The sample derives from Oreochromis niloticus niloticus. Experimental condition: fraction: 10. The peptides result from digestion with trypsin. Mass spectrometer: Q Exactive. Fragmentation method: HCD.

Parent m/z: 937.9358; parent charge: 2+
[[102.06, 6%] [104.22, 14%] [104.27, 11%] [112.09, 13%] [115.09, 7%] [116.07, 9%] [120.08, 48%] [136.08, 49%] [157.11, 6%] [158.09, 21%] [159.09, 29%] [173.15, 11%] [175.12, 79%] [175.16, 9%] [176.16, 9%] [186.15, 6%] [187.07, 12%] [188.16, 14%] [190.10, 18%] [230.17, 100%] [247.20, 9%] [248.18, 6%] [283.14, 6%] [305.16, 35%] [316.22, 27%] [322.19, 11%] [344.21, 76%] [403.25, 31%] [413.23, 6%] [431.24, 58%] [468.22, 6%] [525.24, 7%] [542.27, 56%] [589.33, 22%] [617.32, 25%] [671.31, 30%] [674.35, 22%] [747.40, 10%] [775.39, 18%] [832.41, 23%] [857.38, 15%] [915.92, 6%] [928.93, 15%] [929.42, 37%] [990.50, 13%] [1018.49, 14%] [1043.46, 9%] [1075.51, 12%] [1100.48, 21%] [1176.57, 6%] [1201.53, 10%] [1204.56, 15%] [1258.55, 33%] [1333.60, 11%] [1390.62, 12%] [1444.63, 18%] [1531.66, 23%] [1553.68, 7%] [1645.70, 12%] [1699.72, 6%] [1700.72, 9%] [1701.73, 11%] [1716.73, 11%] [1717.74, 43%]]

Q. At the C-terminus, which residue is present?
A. Arginine (R).

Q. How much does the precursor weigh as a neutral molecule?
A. First m/z − 1.00728, then × 2: 1873.857 Da.

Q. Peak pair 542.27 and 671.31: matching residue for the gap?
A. Measured gap 129.04 versus residue mass 129.04: a match to glutamate (E).

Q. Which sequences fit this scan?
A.
* [+229.1629]-NSWGTGWGEEGYFR | secure

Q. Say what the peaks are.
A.
m/z 230.17: intact tag
m/z 175.12: y1
m/z 344.21: b1
m/z 431.24: b2
m/z 542.27: y4
m/z 136.08: Y immonium
m/z 120.08: F immonium
m/z 929.42: precursor-NH3++
m/z 305.16: y2-NH3
m/z 1258.55: y11
m/z 403.25: a2
m/z 671.31: y5
m/z 159.09: W immonium
m/z 316.22: a1
m/z 617.32: b3
m/z 1531.66: y13
m/z 832.41: b6
m/z 674.35: b4
m/z 589.33: a3
m/z 158.09: y1-NH3
m/z 1100.48: y9
m/z 775.39: b5
m/z 1444.63: y12
m/z 928.93: precursor-H2O++
m/z 1204.56: b9
m/z 857.38: y7
m/z 1018.49: b7
m/z 112.09: R-NH3 immonium
m/z 990.50: a7
m/z 187.07: GE internal
m/z 1390.62: b11
m/z 1075.51: b8
m/z 322.19: y2
m/z 1333.60: b10
m/z 1201.53: y10
m/z 747.40: a5
m/z 1043.46: y8
m/z 1553.68: b12
m/z 525.24: y4-NH3
m/z 413.23: b2-H2O
m/z 468.22: y3-NH3
m/z 157.11: y1-H2O
m/z 102.06: E immonium
m/z 1176.57: a9

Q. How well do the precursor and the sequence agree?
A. The error is -0.9 ppm, given a calculated m/z of 937.9366.

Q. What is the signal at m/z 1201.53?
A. The peak at m/z 1201.53 comes from y10, that is, the last 10 residues (TGWGEEGYFR), charge 1+.

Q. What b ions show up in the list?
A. b1, b2, b3, b4, b5, b6, b7, b8, b9, b10, b11 and b12.

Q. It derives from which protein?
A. Dipeptidyl peptidase 1 (CTSC, I3JC51), residues 421 to 434.